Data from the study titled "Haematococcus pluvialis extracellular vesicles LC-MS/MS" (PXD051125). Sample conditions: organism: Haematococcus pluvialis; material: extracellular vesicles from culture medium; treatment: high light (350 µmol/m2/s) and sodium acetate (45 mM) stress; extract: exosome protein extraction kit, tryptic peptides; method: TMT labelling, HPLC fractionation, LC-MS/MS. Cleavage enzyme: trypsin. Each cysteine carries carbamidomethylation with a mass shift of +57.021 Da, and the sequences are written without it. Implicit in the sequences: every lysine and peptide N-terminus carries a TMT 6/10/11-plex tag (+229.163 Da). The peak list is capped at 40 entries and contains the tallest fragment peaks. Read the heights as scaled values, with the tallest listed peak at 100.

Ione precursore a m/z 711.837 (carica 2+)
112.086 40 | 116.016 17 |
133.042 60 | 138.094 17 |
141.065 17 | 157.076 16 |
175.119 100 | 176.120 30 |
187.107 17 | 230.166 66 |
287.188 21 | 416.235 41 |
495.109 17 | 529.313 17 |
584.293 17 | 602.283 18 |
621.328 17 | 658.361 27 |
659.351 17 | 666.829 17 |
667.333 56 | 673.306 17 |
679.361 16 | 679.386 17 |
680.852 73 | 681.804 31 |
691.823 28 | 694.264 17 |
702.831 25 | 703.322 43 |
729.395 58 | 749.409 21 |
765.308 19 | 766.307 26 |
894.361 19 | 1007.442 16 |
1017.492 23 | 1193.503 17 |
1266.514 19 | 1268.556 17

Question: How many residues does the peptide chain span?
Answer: 10 residues long.

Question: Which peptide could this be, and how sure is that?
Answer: GELEACQCAR
Estimated confidence: confident, 99%

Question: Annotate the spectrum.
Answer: 175.119 = y1 +R, 694.264 = y5, 765.308 = y6 +A, 894.361 = y7 +E, 1007.442 = y8 +L, 287.188 = b1 +G, 416.235 = b2 +E, 529.313 = b3 +L, 658.361 = b4 +E, 729.395 = b5 +A, 1017.492 = b7 +CQ, 702.831 = prec-H2O^2+, 703.322 = prec-NH3^2+, 112.086 = Imm-R-NH3, 133.042 = Imm-C(cam)

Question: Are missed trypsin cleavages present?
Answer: There are none.

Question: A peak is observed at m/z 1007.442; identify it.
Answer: Peak m/z 1007.442 -> y8: the last 8 residues (LEACQCAR), charge 1+.